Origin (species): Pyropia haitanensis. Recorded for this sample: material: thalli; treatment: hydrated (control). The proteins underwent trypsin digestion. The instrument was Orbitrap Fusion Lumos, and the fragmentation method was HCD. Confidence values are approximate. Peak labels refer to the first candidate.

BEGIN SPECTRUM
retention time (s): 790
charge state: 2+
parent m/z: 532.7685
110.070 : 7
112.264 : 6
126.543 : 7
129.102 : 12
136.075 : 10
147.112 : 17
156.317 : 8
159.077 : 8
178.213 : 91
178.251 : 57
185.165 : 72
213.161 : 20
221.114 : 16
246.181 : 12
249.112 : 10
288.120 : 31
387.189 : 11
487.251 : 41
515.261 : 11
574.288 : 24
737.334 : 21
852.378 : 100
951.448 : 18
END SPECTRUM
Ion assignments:
147.11  y1
487.25  y4
574.29  y5
852.38  y7
951.45  y8
213.16  b2
129.10  y1-H2O
185.17  a2
136.08  imm Y
Rank 1: LVDYSPNEK (99%)
PTMs: none
Molecular formula: C47H73N11O17
Monoisotopic mass: 1063.5186 Da
Precursor error: +3.6 ppm
Intensity explained: 52%
Bond coverage: 5 of 8
Order taken from the database: D3-Y4, P6-E8